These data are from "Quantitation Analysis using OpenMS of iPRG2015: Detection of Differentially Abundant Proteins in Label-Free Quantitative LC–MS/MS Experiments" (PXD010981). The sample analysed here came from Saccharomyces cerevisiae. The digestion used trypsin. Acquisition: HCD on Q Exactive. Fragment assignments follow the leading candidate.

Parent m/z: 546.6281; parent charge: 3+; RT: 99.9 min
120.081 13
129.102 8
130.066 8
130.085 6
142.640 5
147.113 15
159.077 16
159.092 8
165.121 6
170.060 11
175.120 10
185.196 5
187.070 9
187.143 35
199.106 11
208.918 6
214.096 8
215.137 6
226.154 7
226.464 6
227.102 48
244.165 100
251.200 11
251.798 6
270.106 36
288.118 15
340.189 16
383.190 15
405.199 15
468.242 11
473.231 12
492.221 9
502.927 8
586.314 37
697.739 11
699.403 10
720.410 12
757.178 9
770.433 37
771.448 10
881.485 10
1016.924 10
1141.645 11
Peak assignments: y(1) 147.11 | y(2) 244.17 | y(4) 473.23 | y(5) 586.31 | y(6) 699.40 | y(7) 770.43 | b(2) 187.07 | b(3) 288.12 | y(1)-H2O 129.10 | y(1)-NH3 130.09 | y(2)-H2O 226.15 | y(8)-NH3 881.49 | b(3)-H2O 270.11 | b(4)-H2O 383.19 | a(2) 159.08 | internal TI-CO 187.14 | internal PE-CO 199.11 | internal TI 215.14 | internal PE 227.10 | internal PELQ 468.24
Putative peptide: DATIPELQALLNDPK (99%)
Calculated mass: 1636.8672 Da
Error: -2.9 ppm
Share of listed intensity explained: 68%
Protein's organism: Saccharomyces cerevisiae